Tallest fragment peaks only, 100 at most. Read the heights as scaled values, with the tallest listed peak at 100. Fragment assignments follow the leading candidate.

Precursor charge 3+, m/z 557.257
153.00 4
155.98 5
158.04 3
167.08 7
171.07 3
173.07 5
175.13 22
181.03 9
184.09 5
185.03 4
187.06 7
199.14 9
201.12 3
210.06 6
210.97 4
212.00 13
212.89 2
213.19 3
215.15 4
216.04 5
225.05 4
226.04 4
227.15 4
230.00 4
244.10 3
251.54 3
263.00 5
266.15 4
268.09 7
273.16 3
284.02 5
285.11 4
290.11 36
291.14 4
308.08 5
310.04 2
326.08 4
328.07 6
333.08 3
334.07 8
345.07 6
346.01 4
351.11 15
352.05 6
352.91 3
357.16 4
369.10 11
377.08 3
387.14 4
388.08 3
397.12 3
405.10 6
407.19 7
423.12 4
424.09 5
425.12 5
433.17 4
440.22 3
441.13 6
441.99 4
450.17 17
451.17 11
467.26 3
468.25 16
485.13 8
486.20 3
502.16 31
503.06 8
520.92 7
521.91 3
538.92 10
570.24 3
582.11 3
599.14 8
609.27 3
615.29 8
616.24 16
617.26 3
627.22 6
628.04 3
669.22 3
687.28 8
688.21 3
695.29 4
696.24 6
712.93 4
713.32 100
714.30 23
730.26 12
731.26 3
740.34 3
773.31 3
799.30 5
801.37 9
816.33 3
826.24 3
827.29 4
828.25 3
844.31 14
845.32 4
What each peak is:
- 175.13: y1 +R
- 290.11: y2 +D
- 405.10: y3 +D
- 502.16: y4 +P
- 616.24: y5 +N
- 713.32: y6 +P
- 181.03: b1 +[Carbamyl]-H
- 268.09: b2 +S
- 369.10: b3 +T
- 468.25: b4 +V
- 615.29: b5 +F
- 730.26: b6 +D
- 844.31: b7 +N
- 351.11: b3-H2O
- 450.17: b4-H2O
- 503.06: y4 M+1
- 617.26: y5 M+1
- 714.30: y6 M+1
- 731.26: b6 M+1
- 845.32: b7 M+1
Peptide: [Carbamyl]-HSTVFDNLPNPDDR
ID confidence: good, 90%
Modified residues: carbamylation on the N-terminus; Molecular formula: C70H104N22O26; Calculated monoisotopic mass: 1668.7492 Da; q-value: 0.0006; Precursor neutral mass: 1668.749 Da; Stretches of unproven order: none

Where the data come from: Digestion enzyme: trypsin. The spectra were recorded with HCD fragmentation. The fragment scans are low resolution (about ±0.5 m/z).